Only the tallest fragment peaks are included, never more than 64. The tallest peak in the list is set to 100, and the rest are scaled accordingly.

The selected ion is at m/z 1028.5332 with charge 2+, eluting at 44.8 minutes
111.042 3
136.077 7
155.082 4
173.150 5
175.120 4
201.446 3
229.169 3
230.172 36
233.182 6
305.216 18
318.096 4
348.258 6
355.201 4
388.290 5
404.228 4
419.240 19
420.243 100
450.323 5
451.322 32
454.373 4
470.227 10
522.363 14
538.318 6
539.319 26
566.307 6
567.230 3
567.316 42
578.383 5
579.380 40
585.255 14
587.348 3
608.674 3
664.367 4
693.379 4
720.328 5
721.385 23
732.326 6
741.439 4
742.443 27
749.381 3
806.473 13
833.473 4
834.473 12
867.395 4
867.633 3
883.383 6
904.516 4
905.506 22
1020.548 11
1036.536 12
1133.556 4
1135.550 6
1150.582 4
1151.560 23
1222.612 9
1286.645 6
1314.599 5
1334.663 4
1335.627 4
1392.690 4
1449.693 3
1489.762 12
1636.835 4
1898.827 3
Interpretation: [TMTpro]-DFPGLSDDYYGAK[TMTpro]
Confidence in the match: confident, 99%
Modified residues: a TMTpro tag on the N-terminus and a TMTpro tag on K13 | Chemical formula: C82[13C]14H140N16[15N]4O29 | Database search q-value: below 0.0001 | From protein: Disks large homolog 3 (Dlg3, P70175) | Residues: 610-622 | Taxon: Mus musculus | Residues the ladder does not order: none
Annotation: b(1) (420.243), b(2) (567.316), y(3) (579.380), y(1) (451.322), y(4) (742.443), a(2) (539.319), b(8) (1151.560), b(4) (721.385), y(5) (905.506), intact tag (305.216), y(2) (522.363), int PGLSDD (585.255), a(5) (806.473), b(5) (834.473), y(11) (1489.762), b(7) (1036.536), y(6) (1020.548), int PGLSD (470.227), y(8) (1222.612), imm. Y (136.077), y(7) (1135.550), b(9) (1314.599), b(8)-H2O (1133.556), int PG (155.082), b(3) (664.367), y(12) (1636.835), int SDD (318.096), y(10) (1392.690), int PGLS (355.201)

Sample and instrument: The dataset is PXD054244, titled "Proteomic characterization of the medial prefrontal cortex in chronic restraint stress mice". The sample was sourced from Mus musculus. The sample: material: medial prefrontal cortex. Digestion: trypsin. Spectra from Orbitrap Fusion Lumos.